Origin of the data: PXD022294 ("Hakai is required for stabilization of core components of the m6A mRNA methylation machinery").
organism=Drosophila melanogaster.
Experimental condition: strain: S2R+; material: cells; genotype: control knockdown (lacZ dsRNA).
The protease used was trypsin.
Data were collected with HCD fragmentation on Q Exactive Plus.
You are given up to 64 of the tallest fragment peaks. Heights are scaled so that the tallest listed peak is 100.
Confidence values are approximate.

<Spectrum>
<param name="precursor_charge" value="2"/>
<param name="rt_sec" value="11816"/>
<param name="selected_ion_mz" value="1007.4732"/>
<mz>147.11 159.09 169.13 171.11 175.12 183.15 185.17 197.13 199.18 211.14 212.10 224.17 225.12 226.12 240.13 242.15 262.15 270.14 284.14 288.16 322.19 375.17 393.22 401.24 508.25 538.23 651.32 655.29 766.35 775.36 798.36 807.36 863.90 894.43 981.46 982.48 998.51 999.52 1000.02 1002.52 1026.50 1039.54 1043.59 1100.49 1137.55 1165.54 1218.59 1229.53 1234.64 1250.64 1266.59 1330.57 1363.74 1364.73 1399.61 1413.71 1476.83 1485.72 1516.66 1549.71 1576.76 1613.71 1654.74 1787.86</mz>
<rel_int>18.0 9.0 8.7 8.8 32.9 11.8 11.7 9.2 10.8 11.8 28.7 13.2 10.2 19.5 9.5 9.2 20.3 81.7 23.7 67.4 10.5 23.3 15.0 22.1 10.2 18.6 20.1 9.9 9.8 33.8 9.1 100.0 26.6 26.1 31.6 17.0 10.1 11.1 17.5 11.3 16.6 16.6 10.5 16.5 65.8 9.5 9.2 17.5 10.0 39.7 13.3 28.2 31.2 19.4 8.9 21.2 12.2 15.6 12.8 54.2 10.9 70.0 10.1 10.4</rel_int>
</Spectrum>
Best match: TSVLPWTEGM(+15.99)QLM(+15.99)DAFR (confidence 0.99)
PTMs: oxidation on M10 and oxidation on M13
Molecular formula: C88H136N22O28S2
Theoretical neutral mass: 2012.9336 Da
Precursor mass error: -0.9 ppm
Explained intensity: 47%
Bond coverage: 11 of 16
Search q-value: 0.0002
Taxon: Drosophila melanogaster
Neutral mass: 2012.932 Da
Order not fixed by the main ion series: T1-V3, G9-L12
Marked peaks: y1 175.12; y2 322.19; y3 393.22; y4 508.25; y5 655.29; y9 1100.49; y10 1229.53; y11 1330.57; y12 1516.66; y13 1613.71; y13 2+ 807.36; y14 2+ 863.90; b3 288.16; b4 401.24; y10-CH4SO 1165.54; y11-CH4SO 1266.59; y13-CH4SO 1549.71; y13-CH4SO 2+ 775.36; y13-H2O 2+ 798.36; b3-H2O 270.14; imm W 159.09